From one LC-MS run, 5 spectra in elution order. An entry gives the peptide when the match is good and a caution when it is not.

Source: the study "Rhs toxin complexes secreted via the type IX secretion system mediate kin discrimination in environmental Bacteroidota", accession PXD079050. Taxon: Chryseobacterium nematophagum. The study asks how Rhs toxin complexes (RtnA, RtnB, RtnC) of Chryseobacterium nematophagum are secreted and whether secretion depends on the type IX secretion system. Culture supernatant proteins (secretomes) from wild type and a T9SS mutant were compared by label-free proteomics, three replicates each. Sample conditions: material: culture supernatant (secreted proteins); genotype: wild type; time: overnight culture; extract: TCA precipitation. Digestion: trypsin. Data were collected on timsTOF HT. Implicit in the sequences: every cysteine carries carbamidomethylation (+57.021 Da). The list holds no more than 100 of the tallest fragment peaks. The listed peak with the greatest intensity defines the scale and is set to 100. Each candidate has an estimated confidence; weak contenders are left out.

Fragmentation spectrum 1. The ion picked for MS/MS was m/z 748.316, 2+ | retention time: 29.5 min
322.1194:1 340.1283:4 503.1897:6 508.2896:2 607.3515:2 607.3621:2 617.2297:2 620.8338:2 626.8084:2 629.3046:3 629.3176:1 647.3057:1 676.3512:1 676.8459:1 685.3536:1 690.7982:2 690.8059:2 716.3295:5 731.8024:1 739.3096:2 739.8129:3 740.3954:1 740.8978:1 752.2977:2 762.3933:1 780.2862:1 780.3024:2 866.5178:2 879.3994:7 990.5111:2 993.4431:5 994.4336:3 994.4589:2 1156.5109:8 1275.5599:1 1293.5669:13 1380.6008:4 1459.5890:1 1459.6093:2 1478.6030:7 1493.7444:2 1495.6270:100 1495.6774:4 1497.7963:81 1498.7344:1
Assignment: DSHYNYSGYSFR, confident
Mods: none | Intensity explained: 57% | Stretches of unproven order: G8-R12
Annotation:
| m/z | ion |
|---|---|
| 1495.6270 | p |
| 1293.5669 | y10 |
| 1156.5109 | y9 |
| 879.3994 | y7 |
| 503.1897 | b4 |
| 716.3295 | y6 |
| 993.4431 | y8 |
| 1380.6008 | y11 |
| 340.1283 | b3 |
| 739.8129 | p-NH3++ |
| 629.3046 | y5 |
| 739.3096 | p-H2O++ |
| 690.7982 | y11++ |
| 617.2297 | b5 |
| 780.3024 | b6 |
| 752.2977 | a6 |
| 1275.5599 | y10-H2O |
| 322.1194 | b3-H2O |

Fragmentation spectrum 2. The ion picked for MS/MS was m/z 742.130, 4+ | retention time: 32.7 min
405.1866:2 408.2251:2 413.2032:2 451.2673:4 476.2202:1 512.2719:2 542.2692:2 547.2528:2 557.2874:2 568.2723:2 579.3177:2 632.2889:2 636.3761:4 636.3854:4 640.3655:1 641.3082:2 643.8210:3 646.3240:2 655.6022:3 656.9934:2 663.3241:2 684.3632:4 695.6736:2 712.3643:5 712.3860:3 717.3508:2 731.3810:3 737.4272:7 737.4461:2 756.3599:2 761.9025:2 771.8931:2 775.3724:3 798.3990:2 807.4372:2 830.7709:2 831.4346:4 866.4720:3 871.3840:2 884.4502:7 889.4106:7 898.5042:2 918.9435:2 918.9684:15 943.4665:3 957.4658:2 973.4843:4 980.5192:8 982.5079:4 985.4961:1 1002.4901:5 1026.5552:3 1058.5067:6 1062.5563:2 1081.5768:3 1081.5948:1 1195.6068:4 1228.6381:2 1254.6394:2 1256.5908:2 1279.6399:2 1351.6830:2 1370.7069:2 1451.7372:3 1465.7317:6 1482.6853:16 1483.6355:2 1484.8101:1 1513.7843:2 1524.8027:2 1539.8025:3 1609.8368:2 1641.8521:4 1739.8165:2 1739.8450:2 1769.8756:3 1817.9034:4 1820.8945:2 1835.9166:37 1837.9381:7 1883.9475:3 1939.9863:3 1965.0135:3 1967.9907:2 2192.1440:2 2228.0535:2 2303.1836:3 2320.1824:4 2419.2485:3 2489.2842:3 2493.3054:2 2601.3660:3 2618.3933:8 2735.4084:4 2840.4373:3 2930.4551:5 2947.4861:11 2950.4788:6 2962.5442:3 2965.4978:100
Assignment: TMDKAVENIKPESVVENTNETGKIYR, confident
Mods: none | Intensity explained: 54% | Source protein: RHS repeat-associated core domain-containing protein (D1632_15395, A0A3M7L9P9) | Residues: 978-1003 | Stretches of unproven order: T1-D3, P11-E12, G22-K23, I24-R26
Annotation:
| m/z | ion |
|---|---|
| 2965.4978 | p |
| 1835.9166 | y16 |
| 980.5192 | y8 |
| 2618.3933 | y23 |
| 889.4106 | b8 |
| 737.4272 | y6 |
| 1002.4901 | b9 |
| 712.3643 | y12++ |
| 1641.8521 | b15 |
| 1195.6068 | y10 |
| 636.3854 | y5 |
| 982.5079 | y17++ |
| 1817.9034 | y16-H2O |
| 2320.1824 | y20 |
| 451.2673 | y3 |
| 775.3724 | b7 |
| 2419.2485 | y21 |
| 1081.5768 | y9 |
| 2601.3660 | y23-NH3 |
| 866.4720 | y7 |
| 2303.1836 | y20-NH3 |
| 1609.8368 | y14 |
| 547.2528 | b5 |
| 830.7709 | y22+++ |
| 771.8931 | b14++ |
| 1967.9907 | b18-H2O |
| 557.2874 | b10-NH3++ |
| 761.9025 | y13++ |
| 646.3240 | b6 |
| 512.2719 | internal PESVV |
| 413.2032 | internal PESV |
| 476.2202 | b4 |

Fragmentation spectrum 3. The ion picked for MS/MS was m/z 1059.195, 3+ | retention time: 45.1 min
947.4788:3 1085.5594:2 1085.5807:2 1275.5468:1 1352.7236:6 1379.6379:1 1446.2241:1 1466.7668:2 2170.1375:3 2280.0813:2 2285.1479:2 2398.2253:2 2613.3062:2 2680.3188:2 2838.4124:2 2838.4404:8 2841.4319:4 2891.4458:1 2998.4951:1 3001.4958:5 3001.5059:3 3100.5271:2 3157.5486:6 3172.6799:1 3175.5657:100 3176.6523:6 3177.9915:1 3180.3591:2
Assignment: SSYPQSQLDPYIKSDNPPVYISTVTYGR, tentative; or SSYPQSQIDPYIKSDNPPVYISTVTYGR, tentative
Leucine and isoleucine cannot be told apart here.
Annotation (best match):
| m/z | ion |
|---|---|
| 3175.5657 | p |
| 2838.4404 | y25 |
| 1352.7236 | y12 |
| 3001.4958 | b27 |
| 2170.1375 | y19 |
| 2285.1479 | y20 |
| 1466.7668 | y13 |
| 2680.3188 | b24 |
| 2398.2253 | y21 |
| 2613.3062 | y23 |
| 1085.5594 | y19++ |
| 2280.0813 | b20 |
| 1379.6379 | b12 |

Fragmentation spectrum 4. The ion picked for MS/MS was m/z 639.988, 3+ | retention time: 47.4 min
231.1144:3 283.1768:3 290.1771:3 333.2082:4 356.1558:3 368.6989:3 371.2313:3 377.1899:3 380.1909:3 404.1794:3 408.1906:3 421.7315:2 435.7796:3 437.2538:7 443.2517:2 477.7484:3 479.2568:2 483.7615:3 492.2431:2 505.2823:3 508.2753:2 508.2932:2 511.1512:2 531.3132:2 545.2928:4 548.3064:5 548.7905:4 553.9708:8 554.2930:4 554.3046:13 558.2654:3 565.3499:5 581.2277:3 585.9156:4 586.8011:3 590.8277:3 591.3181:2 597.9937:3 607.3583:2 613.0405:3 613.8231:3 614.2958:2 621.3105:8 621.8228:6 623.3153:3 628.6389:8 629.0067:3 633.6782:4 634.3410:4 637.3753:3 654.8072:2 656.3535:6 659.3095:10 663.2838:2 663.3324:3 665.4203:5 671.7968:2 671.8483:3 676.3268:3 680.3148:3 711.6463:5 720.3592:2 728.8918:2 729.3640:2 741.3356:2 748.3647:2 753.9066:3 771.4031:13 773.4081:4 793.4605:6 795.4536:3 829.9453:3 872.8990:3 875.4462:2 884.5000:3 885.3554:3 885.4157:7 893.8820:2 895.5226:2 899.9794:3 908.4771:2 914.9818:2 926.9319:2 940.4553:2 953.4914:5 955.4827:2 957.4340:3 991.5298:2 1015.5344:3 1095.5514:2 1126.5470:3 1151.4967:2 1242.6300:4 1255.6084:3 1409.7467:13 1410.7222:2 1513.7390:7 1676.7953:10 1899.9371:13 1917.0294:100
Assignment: QIYGNTPEMIDFFSKK, fairly confident
Mods: none | Intensity explained: 17% | Stretches of unproven order: Q1-I2, G4-N5, P7-E8, D11-K16
Annotation:
| m/z | ion |
|---|---|
| 771.4031 | y6 |
| 1676.7953 | y14 |
| 659.3095 | b6-H2O |
| 621.3105 | y10++ |
| 885.4157 | b8-H2O |
| 1513.7390 | y13 |
| 884.5000 | y7 |
| 671.8483 | y11++ |
| 1015.5344 | y8 |
| 558.2654 | b5-H2O |
| 663.3324 | y11-NH3++ |
| 1126.5470 | y9-H2O |
| 508.2753 | y8++ |
| 720.3592 | y12-NH3++ |
| 748.3647 | y13-H2O++ |
Apparently also in the isolation window: KEHLVEATNTEVKVYR (3+, m/z 639.35): y3 437.2538, b4 508.2932, y4 565.3499, b5 607.3583, y6 793.4605

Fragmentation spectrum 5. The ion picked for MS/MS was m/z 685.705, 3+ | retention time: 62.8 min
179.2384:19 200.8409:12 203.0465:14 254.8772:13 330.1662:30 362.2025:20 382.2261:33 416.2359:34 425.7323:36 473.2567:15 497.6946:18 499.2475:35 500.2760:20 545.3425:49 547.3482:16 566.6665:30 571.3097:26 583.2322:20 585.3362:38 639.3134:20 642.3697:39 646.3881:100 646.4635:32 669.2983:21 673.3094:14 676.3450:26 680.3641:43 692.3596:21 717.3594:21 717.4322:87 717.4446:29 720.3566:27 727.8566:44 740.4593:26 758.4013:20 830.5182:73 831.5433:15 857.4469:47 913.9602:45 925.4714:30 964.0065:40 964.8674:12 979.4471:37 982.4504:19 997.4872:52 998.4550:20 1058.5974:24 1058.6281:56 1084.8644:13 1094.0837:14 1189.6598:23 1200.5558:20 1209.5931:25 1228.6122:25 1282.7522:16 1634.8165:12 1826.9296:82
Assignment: VPSPGESITEVEIATWLVK, fairly confident
Mods: none | Intensity explained: 28% | Stretches of unproven order: V1-E10, V11-E12, W16-K19
Annotation:
| m/z | ion |
|---|---|
| 646.3881 | y5 |
| 717.4322 | y6 |
| 830.5182 | y7 |
| 1058.6281 | y9 |
| 997.4872 | b10 |
| 545.3425 | y4 |
| 585.3362 | y10-H2O++ |
| 330.1662 | internal ESI |